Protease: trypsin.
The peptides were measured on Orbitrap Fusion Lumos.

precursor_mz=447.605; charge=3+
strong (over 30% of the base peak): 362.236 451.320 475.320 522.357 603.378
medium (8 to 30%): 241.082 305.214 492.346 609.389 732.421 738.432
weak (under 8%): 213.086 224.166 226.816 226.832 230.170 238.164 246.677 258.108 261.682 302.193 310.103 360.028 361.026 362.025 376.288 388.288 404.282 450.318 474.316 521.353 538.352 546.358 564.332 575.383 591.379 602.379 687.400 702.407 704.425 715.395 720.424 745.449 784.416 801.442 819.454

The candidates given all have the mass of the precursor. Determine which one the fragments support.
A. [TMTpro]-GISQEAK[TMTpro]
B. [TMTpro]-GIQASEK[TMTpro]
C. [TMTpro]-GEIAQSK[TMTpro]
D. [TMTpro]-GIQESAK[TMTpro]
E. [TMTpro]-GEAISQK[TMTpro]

Option D, [TMTpro]-GIQESAK[TMTpro]. Compare the matched b and y ions: 6 for A, 5 for B, 3 for C, 10 for D and 2 for E.

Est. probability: 99%
Fragment assignments: y1 = 451.320, y2 = 522.357, y2++ = 261.682, y3 = 609.389, y4 = 738.432, b1 = 362.236, b2 = 475.320, b3 = 603.378, b4 = 732.421, b5 = 819.454, y3-H2O = 591.379, y4-H2O = 720.424, b4-NH3 = 715.395, b5-H2O = 801.442, a3 = 575.383, a4 = 704.425, QE internal = 258.108, intact tag = 305.214